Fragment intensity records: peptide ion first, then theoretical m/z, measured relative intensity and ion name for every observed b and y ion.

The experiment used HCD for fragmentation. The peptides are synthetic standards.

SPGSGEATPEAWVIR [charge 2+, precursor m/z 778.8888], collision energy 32
175.119 11 y1
185.092 15 b2
242.114 18 b3
288.203 5 y2
329.146 8 b4
386.167 4 b5
387.271 5 y3
435.745 2 y7 2+
515.210 8 b6
573.351 6 y4
586.247 7 b7
644.388 16 y5
687.294 6 b8
735.373 22 y14 2+
773.430 3 y6
870.483 100 y7
971.531 39 y8
1042.568 46 y9
1171.611 16 y10
1228.632 36 y11
1315.664 17 y12
1372.686 34 y13

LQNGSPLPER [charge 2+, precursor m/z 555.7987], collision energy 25
175.119 4 y1
242.150 59 b2
356.193 7 b3
401.214 22 y3
413.214 3 b4
499.257 14 y9 2+
500.246 8 b5
514.298 2 y4
611.351 53 y5
698.383 10 y6
710.383 4 b7
755.405 21 y7
869.448 100 y8

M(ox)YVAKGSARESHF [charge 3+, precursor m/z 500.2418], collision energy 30
166.086 32 y1
303.145 6 y2
311.106 29 b2
390.177 5 y3
410.174 25 b3
445.709 23 y8 2+
509.757 37 y9 2+
545.275 92 y10 2+
555.274 2 b10 2+
594.810 100 y11 2+
598.790 9 b11 2+
667.320 22 b12 2+
676.341 38 y12 2+
746.358 3 y6
833.390 5 y7
890.411 22 y8
1018.506 3 y9
1089.544 2 y10

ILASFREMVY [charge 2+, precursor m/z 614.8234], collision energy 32
182.081 15 y1
227.175 25 b2
281.150 4 y2
298.213 3 b3
409.232 1 b7 2+
697.334 3 y5
817.457 5 b7
844.402 7 y6
931.434 25 y7
948.497 15 b8
1002.471 100 y8
1047.566 8 b9
1115.555 20 y9

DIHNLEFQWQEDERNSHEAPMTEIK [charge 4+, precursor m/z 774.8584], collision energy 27
147.113 26 y1
229.118 6 b2
260.197 62 y2
359.694 9 y6 2+
366.177 57 b3
435.211 6 b7 2+
480.220 23 b4
499.241 11 b8 2+
514.584 13 y13 3+
528.263 9 y9 2+
592.280 6 b9 2+
593.304 32 b5
638.627 9 y16 3+
700.653 34 y17 3+
722.347 45 b6
726.991 17 b17 3+
743.339 11 y18 3+
770.005 49 b18 3+
789.417 38 y7
792.362 21 y19 3+
793.684 49 b19 3+
826.035 6 b20 3+
828.886 23 y14 2+
835.376 21 y20 3+
869.415 26 b7
873.071 19 y21 3+
893.407 62 y15 2+
911.085 60 y22 3+
918.460 26 y8
946.412 57 b23 3+
956.772 19 y23 3+
957.437 100 y16 2+
984.107 6 b24 3+
997.474 43 b8
1021.454 6 b16 2+
1050.476 55 y17 2+
1188.040 6 y19 2+

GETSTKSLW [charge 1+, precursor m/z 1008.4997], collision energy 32
187.071 15 b2
205.097 7 y1
288.119 31 b3
375.151 8 b4
476.199 19 b5
533.308 35 y4
604.294 17 b6
634.356 14 y5
691.326 100 b7
721.388 7 y6
804.410 49 b8
822.436 15 y7

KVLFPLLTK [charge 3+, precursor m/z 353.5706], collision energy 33
147.113 63 y1
228.171 5 b2
248.160 100 y2
286.194 10 y5 2+
341.255 39 b3
361.245 60 y3
474.329 31 y4
488.323 79 b4
571.381 19 y5
585.376 6 b5
698.460 3 b6

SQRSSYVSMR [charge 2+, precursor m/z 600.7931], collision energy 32
175.119 100 y1
216.098 44 b2
306.159 14 y2
355.167 6 b6 2+
372.199 23 b3
393.191 27 y3
404.701 32 b7 2+
448.217 22 b8 2+
492.260 19 y4
493.248 15 y8 2+
513.737 6 b9 2+
557.277 10 y9 2+
655.323 14 y5
709.326 21 b6
742.355 29 y6
808.395 43 b7
829.387 96 y7
895.427 32 b8
985.488 20 y8
1026.467 27 b9
1113.547 19 y9